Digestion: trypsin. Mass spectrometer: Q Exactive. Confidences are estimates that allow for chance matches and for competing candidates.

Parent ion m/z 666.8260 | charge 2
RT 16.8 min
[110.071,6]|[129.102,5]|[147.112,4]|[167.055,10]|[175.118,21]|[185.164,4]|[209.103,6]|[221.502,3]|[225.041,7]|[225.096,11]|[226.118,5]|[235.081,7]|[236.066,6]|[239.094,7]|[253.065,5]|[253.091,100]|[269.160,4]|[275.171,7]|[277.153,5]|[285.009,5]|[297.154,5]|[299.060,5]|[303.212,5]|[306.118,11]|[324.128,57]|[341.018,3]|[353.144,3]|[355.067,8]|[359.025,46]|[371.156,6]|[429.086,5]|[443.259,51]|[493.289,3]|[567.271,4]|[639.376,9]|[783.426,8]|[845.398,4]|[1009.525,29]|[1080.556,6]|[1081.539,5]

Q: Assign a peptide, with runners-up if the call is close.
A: DHAPEGSPVPAGAK [99%]

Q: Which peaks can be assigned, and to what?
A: 147.112 y1+ | 275.171 y3+ | 443.259 y5+ | 639.376 y7+ | 783.426 y9+ | 1009.525 y11+ | 1080.556 y12+ | 253.091 b2+ | 324.128 b3+ | 129.102 y1-H2O+ | 235.081 b2-H2O+ | 306.118 b3-H2O+ | 225.096 a2+ | 209.103 HA internal | 226.118 PAG internal | 297.154 PAGA internal | 371.156 PEGS internal | 567.271 PEGSPV internal | 110.071 immonium H

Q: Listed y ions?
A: y1, y3, y5, y7, y9, y11 and y12.